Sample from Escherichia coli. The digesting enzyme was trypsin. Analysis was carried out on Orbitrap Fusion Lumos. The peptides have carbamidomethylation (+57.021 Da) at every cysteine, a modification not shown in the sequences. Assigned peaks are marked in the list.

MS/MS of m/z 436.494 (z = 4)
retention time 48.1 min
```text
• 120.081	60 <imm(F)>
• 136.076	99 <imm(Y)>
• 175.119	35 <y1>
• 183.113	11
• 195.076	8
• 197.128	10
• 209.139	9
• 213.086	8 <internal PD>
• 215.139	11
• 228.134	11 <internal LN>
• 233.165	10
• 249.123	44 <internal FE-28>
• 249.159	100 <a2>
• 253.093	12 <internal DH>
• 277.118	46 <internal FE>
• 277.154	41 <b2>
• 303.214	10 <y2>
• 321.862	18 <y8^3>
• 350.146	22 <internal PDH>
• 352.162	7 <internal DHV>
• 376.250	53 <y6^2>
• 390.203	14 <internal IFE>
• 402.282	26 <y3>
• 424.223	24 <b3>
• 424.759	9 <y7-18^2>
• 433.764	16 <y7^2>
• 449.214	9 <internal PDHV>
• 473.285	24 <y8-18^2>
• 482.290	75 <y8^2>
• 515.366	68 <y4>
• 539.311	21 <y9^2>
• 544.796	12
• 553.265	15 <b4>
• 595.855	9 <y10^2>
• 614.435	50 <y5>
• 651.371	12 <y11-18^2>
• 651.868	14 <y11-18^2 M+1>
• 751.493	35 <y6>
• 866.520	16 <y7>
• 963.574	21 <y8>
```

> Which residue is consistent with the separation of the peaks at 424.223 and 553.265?
The interval measures 129.042 and matches glutamate (E), residue mass 129.043.

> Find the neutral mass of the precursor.
1741.947 Da; that is (m/z − 1.00728) times 4.

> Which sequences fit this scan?
YIFELNPDHVLVKR (confidence 99%)